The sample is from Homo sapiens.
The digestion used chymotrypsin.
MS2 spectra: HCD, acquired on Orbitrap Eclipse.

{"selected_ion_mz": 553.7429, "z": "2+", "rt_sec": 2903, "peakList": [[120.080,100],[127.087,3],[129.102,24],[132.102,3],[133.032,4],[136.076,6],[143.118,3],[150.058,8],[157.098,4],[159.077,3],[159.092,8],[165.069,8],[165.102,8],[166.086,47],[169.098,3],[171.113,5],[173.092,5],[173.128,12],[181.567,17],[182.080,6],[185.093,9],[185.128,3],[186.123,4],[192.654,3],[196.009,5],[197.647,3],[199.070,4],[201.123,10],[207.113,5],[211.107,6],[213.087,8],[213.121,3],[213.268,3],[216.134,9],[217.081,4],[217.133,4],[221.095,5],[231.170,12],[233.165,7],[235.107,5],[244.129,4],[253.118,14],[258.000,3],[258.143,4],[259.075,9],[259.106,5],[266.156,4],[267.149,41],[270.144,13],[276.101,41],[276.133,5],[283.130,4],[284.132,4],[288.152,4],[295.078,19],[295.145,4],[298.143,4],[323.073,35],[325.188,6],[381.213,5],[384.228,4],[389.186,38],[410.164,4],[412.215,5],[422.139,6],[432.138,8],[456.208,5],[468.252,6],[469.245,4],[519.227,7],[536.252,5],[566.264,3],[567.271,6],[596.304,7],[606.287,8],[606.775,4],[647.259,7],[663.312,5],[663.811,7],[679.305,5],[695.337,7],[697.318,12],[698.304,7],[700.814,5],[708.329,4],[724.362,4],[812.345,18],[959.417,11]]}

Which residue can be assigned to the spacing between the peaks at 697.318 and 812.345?
A residue mass of 115.027, that of aspartate (D), matches the observed gap of 115.027.

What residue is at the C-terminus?
Phenylalanine (F)

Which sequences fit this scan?
FFDNDSKSF - 99%

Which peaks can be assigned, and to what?
166.086 y1, 253.118 y2, 381.213 y3, 468.252 y4, 697.318 y6, 812.345 y7, 959.417 y8, 295.145 b2, 410.164 b3, 235.107 y2-H2O, 283.130 y5-H2O++, 679.305 y6-H2O, 267.149 a2, 432.138 int(DNDS), 120.080 F immonium